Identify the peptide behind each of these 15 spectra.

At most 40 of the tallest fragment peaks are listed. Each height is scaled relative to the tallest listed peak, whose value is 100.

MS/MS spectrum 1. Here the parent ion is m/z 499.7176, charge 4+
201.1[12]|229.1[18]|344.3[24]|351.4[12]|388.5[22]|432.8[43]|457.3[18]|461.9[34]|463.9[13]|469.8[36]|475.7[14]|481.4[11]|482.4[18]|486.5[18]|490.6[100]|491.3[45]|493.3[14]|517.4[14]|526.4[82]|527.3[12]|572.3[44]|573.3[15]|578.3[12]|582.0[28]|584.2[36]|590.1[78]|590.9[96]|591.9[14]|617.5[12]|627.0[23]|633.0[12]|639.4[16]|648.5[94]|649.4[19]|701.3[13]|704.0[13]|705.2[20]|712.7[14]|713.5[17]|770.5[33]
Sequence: VEDLDEDEEDDSKSKDK
Certainty: 99%
Runners-up: none found
Monoisotopic mass: 1994.8440 Da
Fragment matches:
mz,ion
590.9,y(10)(2+)
648.5,y(11)(2+)
526.4,y(9)(2+)
590.1,y(15)(3+)
572.3,b(5)
432.8,y(11)(3+)
461.9,y(8)(2+)
770.5,y(13)(2+)
344.3,b(3)
229.1,b(2)
457.3,b(4)
573.3,b(5) M+1
475.7,y(12)(3+)
712.7,y(12)(2+)
701.3,b(6)
201.1,a(2)
617.5,b(16)(3+)
351.4,y(9)(3+) or b(6)(2+)

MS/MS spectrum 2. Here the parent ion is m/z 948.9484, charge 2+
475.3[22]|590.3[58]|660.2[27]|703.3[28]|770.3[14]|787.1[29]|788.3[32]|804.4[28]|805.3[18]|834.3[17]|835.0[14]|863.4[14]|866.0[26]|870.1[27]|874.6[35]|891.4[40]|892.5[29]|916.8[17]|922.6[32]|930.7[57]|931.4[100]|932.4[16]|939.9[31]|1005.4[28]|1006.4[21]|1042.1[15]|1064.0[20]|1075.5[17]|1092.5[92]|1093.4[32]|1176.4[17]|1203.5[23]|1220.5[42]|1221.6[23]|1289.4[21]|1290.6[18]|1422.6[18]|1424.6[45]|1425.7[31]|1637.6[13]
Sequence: GTANEGFQSNSTLDNTKL
Certainty: 99%
Runners-up: none found
Monoisotopic mass: 1895.8861 Da
Fragment matches:
mz,ion
1092.5,y(10)
590.3,y(5)
1424.6,y(13)
1220.5,y(11)
891.4,y(8)
788.3,b(8)-NH3
939.9,p-H2O(2+)
1425.7,y(13) M+1
892.5,y(8) M+1
787.1,b(8)-H2O
1005.4,y(9)
804.4,y(7)
703.3,y(6)
660.2,b(7)-NH3
870.1,y(16)(2+)
1221.6,y(11) M+1
1203.5,y(11)-NH3
475.3,y(4)
1289.4,b(13)-H2O
1422.6,b(14)
1075.5,b(11)-H2O or y(10)-NH3
834.3,y(15)(2+)
1176.4,b(12)-H2O
1637.6,b(16)

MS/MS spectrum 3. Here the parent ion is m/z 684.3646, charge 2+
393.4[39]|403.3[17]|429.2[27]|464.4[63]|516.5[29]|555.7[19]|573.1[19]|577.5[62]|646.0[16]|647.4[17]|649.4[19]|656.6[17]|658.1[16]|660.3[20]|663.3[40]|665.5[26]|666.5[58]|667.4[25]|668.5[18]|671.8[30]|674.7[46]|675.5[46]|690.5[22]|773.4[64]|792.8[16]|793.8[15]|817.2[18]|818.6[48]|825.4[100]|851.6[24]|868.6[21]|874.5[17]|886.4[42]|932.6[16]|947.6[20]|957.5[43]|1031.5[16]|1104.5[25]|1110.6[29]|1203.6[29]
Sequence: EQYEQILAFVK
Certainty: 99%
Runners-up: none found
Monoisotopic mass: 1366.7133 Da
Fragment matches:
mz,ion
773.4,b(6)-H2O
464.4,y(4)
577.5,y(5)
818.6,y(7)
393.4,y(3)
1110.6,y(9)
1203.6,b(10)-H2O
1104.5,b(9)-H2O
690.5,y(6)
947.6,y(8)
660.3,b(5)-H2O
403.3,b(3)-H2O

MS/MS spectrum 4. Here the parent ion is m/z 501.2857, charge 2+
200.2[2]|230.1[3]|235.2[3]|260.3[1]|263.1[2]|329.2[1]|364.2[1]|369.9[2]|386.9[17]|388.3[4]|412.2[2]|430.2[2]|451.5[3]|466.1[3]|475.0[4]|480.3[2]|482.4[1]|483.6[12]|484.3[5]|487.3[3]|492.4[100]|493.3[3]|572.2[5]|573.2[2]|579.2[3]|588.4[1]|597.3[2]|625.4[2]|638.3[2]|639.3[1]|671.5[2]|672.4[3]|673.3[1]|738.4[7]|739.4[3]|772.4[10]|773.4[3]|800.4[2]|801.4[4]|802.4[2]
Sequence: QTPSTVQIK
Certainty: 98%
Runners-up: none found
Monoisotopic mass: 1000.5553 Da
Fragment matches:
mz,ion
492.4,p-H2O(2+)
386.9,y(7)(2+)
772.4,y(7)
388.3,y(3)
230.1,b(2)
773.4,y(7) M+1

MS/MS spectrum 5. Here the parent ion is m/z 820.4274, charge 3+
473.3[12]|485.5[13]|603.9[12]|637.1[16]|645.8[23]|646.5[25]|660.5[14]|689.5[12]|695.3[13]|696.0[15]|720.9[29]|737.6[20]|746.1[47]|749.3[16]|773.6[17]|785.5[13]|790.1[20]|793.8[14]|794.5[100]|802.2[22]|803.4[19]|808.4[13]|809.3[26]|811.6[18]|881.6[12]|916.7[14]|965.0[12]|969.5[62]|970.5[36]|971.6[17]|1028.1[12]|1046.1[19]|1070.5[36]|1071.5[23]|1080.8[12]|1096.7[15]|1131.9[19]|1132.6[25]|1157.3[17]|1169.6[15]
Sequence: ESDKQYLQINAVTPVLELQDR
Certainty: 90%
Runners-up: none found
Monoisotopic mass: 2458.2704 Da
Fragment matches:
mz,ion
794.5,b(14)(2+)
969.5,y(8)
746.1,b(13)(2+)
970.5,y(8) M+1
1070.5,y(9)
1071.5,y(9) M+1
645.8,b(11)(2+)
773.6,y(6)
1169.6,y(10)
660.5,y(5)
485.5,y(8)(2+)
695.3,b(12)(2+)
785.5,b(14)-H2O(2+)
965.0,b(17)(2+)

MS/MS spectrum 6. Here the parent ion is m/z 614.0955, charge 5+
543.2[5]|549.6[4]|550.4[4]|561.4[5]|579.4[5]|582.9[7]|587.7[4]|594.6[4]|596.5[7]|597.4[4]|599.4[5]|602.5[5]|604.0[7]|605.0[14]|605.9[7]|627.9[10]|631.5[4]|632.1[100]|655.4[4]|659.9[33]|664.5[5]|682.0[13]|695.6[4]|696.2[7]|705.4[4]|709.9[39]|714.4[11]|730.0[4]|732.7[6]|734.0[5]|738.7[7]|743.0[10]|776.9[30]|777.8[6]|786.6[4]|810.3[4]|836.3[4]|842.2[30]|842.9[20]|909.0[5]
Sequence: VNEAEPVDQGSDHSSEAKEDETINLKPK
Certainty: 90%
Runners-up: none found
Monoisotopic mass: 3065.4425 Da
Fragment matches:
mz,ion
776.9,b(15)(2+) or y(21)(3+)
842.2,y(23)(3+)
627.9,b(18)(3+)
599.4,y(5)
543.2,b(5)

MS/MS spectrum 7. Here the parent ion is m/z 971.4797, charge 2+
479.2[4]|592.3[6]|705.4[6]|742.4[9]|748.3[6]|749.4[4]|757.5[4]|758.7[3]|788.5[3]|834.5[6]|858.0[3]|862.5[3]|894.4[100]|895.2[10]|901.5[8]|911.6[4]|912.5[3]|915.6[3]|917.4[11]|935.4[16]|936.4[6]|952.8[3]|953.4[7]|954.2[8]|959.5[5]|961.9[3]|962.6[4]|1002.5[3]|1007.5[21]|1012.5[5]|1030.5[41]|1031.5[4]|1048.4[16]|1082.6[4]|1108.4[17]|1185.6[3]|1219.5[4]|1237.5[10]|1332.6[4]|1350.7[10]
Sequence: DSYLILETLPQEYDSR
Certainty: 90%
Runners-up: none found
Monoisotopic mass: 1940.9367 Da
Fragment matches:
mz,ion
894.4,y(7)
1030.5,b(9)-H2O
1007.5,y(8)
1108.4,y(9)
1048.4,b(9)
935.4,b(8)
917.4,b(8)-H2O
1237.5,y(10)
895.2,y(7) M+1
1350.7,y(11)
705.4,b(6)
834.5,b(7)
592.3,b(5)
936.4,b(8) M+1
1332.6,y(11)-H2O
962.6,p-H2O(2+)
1219.5,y(10)-H2O
479.2,b(4)

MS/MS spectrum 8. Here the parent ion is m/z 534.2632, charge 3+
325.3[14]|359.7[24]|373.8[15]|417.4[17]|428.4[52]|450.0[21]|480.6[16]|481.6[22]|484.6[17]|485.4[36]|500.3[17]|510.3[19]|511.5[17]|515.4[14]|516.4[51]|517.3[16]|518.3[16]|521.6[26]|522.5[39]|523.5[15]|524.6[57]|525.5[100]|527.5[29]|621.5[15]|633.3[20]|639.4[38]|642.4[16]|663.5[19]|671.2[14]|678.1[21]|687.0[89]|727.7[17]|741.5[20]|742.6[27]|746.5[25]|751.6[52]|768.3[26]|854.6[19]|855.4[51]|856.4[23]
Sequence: VEKFEISEEEYAK
Certainty: 99%
Runners-up: none found
Monoisotopic mass: 1599.7668 Da
Fragment matches:
mz,ion
687.0,y(11)(2+)
428.4,y(7)(2+)
751.6,y(12)(2+)
855.4,y(7)
639.4,y(5)
768.3,y(6)
746.5,b(6)
856.4,y(7) M+1
633.3,b(5)
510.3,y(4)
417.4,b(7)(2+)
373.8,b(6)(2+)

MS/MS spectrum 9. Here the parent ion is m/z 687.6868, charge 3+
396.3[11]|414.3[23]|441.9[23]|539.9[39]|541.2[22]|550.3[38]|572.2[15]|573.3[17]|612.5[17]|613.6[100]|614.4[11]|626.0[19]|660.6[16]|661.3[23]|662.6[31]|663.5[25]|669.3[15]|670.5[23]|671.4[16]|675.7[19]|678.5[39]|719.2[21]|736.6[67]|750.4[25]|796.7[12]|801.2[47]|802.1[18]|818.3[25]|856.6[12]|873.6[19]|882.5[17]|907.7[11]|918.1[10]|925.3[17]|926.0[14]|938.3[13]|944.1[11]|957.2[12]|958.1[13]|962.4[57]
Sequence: EPSFEFVFPVPYHPIQK
Certainty: 99%
Runners-up: none found
Monoisotopic mass: 2060.0407 Da
Fragment matches:
mz,ion
613.6,y(10)(2+)
736.6,y(12)(2+)
801.2,y(13)(2+)
539.9,y(9)(2+)
662.6,y(11)(2+)
818.3,b(7)-H2O
441.9,y(7)(2+)
612.5,y(15)(3+)
882.5,y(7)
572.2,b(5)-H2O
918.1,y(15)(2+)

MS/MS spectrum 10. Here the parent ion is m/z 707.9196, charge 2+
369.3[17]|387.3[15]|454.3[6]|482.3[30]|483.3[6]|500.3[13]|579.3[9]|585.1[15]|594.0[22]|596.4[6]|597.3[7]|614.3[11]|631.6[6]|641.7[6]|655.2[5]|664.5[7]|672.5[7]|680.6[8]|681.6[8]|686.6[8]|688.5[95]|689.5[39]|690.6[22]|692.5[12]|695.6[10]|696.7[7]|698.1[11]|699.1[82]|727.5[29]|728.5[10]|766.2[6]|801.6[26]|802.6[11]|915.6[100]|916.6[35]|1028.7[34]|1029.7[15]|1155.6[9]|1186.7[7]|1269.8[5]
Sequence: DLGTINIPAFLLK
Certainty: 99%
Runners-up: none found
Monoisotopic mass: 1413.8232 Da
Fragment matches:
mz,ion
915.6,y(8)
688.5,y(6)
699.1,p-H2O(2+)
689.5,y(6) M+1
916.6,y(8) M+1
1028.7,y(9)
482.3,b(5)-H2O
727.5,b(7)
801.6,y(7)
594.0,y(11)(2+)
369.3,b(4)-H2O
1029.7,y(9) M+1
387.3,b(4)
585.1,y(11)-H2O(2+)
500.3,b(5)
802.6,y(7) M+1
614.3,b(6)
728.5,b(7) M+1
1155.6,b(11)
1186.7,y(11)
597.3,b(6)-NH3
596.4,b(6)-H2O

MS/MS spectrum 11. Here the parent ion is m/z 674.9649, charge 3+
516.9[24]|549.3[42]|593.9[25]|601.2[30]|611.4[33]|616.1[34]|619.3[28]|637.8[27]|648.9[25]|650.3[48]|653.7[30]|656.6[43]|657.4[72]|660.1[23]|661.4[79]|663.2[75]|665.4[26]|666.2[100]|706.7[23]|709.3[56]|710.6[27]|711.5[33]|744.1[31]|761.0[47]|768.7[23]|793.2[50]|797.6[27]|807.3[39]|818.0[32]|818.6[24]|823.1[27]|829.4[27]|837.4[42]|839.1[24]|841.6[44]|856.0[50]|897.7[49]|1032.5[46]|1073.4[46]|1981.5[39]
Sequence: NTIEELEDELQC(+57.02)SEDAK
Certainty: 90%
Runners-up: none found
Monoisotopic mass: 2021.8735 Da
Fragment matches:
mz,ion
709.3,y(6)
1073.4,b(9)
549.3,y(5)
837.4,y(7)
829.4,b(7)
593.9,b(10)(2+)
648.9,b(11)-H2O(2+)
839.1,y(14)-H2O(2+)

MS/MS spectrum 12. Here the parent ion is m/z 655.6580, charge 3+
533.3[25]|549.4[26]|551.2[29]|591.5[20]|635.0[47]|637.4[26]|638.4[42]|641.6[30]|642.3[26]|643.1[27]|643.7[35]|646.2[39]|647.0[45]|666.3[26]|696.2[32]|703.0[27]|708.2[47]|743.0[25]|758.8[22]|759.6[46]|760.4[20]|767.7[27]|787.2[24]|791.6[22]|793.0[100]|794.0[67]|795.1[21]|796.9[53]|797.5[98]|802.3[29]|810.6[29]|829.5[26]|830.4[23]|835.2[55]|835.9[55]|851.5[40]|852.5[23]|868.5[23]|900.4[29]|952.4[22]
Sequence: NKEGDWGIITGQWTGFR
Certainty: 99%
Runners-up: none found
Monoisotopic mass: 1963.9541 Da
Fragment matches:
mz,ion
797.5,y(14)(2+)
851.5,y(7)
900.4,b(8)
666.3,y(5)
533.3,y(9)(2+)
787.2,b(7)
852.5,y(7) M+1
952.4,y(8)

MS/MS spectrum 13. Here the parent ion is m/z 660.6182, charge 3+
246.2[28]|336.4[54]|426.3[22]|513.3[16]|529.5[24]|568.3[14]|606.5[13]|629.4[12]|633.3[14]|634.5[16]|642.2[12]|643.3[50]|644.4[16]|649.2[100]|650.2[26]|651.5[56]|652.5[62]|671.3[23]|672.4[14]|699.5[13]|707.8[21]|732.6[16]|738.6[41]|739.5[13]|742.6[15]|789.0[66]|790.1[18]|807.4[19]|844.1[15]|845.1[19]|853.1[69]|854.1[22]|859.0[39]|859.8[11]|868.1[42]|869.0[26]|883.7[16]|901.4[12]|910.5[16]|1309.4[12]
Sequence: C(+57.02)DQTYTFYDDPGRDVK
Certainty: 99%
Runners-up: none found
Monoisotopic mass: 1978.8367 Da
Fragment matches:
mz,ion
853.1,y(14)(2+)
789.0,y(13)(2+)
336.4,y(6)(2+)
868.1,b(14)(2+)
738.6,y(12)(2+)
859.0,b(14)-H2O(2+)
246.2,y(2)
671.3,y(6)
732.6,b(12)(2+)
910.5,y(15)(2+)
844.1,y(14)-H2O(2+)
672.4,y(6) M+1
606.5,y(10)(2+)
901.4,y(8)
1309.4,b(10)

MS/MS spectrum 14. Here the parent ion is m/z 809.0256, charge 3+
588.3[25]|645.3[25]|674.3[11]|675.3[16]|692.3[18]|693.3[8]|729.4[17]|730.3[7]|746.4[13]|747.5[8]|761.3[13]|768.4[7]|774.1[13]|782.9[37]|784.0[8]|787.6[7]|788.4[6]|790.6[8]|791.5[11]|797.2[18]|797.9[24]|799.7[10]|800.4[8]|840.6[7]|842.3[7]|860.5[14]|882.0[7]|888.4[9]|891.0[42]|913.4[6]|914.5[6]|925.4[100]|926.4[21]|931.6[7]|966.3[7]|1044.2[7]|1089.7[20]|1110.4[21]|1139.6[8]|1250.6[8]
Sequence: C(+57.02)C(+57.02)GVNAVTAGNAGDFANTPNWTK
Certainty: 90%
Runners-up: none found
Monoisotopic mass: 2424.0587 Da
Fragment matches:
mz,ion
891.0,b(18)(2+)
782.9,y(15)(2+)
588.3,b(12)(2+)
645.3,y(5)
1089.7,b(21)(2+)
729.4,y(6)-NH3
860.5,y(7)
761.3,b(7)
746.4,y(6)
674.3,b(14)(2+)
747.5,y(6) M+1
1250.6,y(11)
931.6,y(8)
1044.2,y(21)-H2O(2+)
842.3,y(7)-H2O
840.6,b(17)(2+)
730.3,y(6)-NH3 M+1
913.4,y(8)-H2O

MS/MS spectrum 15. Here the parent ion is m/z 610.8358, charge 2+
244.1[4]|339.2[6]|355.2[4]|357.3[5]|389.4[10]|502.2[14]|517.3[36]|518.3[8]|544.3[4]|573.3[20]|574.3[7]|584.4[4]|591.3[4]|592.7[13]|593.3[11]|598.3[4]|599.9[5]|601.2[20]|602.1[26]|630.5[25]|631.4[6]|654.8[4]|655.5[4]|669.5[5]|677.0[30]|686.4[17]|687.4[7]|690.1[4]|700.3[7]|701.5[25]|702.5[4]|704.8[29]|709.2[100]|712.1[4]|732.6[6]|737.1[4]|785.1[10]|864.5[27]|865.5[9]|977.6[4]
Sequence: ENIYAIQTLR
Certainty: 99%
Runners-up: none found
Monoisotopic mass: 1219.6561 Da
Fragment matches:
mz,ion
517.3,y(4)
864.5,y(7)
602.1,p-H2O(2+)
630.5,y(5)
701.5,y(6)
573.3,b(5)-H2O
686.4,b(6)-H2O
502.2,b(4)-H2O
389.4,y(3)
865.5,y(7) M+1
518.3,y(4) M+1
339.2,b(3)-H2O
631.4,y(5) M+1
357.3,b(3)
702.5,y(6) M+1
244.1,b(2)
977.6,y(8)
591.3,b(5)

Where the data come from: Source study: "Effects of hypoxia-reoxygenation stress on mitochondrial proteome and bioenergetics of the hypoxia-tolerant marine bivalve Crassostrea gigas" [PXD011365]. Organism(s): Magallana gigas. The enzyme used for digestion was trypsin. MS2 resolution: low (0.5 m/z tolerance).